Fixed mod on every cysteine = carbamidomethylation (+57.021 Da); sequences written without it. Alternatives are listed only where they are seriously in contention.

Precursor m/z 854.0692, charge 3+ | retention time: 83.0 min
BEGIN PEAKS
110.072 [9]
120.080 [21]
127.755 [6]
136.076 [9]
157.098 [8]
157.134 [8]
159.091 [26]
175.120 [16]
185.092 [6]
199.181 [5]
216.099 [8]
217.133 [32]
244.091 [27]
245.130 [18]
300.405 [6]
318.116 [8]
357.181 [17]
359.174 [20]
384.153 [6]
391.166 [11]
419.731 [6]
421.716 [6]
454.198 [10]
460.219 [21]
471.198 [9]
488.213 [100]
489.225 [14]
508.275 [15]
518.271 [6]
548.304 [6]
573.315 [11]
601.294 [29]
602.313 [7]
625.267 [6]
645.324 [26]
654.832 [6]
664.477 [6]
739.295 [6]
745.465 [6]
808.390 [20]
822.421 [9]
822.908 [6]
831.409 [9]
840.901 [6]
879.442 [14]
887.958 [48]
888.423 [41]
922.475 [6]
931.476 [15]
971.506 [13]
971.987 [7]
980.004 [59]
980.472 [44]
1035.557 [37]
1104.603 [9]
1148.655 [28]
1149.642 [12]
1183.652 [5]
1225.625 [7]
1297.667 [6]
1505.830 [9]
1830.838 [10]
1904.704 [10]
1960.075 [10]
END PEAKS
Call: PFNEIPSPGDN(deam)GWLNLYHFWR, probability 0.95; else PFNEIPSPGDNGWLN(deam)LYHFWR, probability 0.05
Formula: C122H162N30O32
Calculated mass: 2559.1971 Da
Error: -4.4 ppm
Taxon: Homo sapiens
Neutral mass: 2559.186 Da
Order not shown by the fragments: P1-F2, P6-S7, P8-L14, N15-L16, F19-W20
Labelled peaks (first sequence):
imm. H	110.072
imm. F	120.080
imm. Y	136.076
internal PS-CO	157.098
imm. W	159.091
y1	175.120
internal PS	185.092
a2	217.133
b2	245.130
internal NEI	357.181
b3	359.174
internal FNE	391.166
internal PSPGD	454.198
a4	460.219
b4-NH3	471.198
b4	488.213
y3	508.275
y7++	518.271
b5	601.294
y4	645.324
y5	808.390
y14++	888.423
y16++	980.472

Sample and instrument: The origin of the sample is Homo sapiens. Cleaved with trypsin. Fragmentation used: HCD.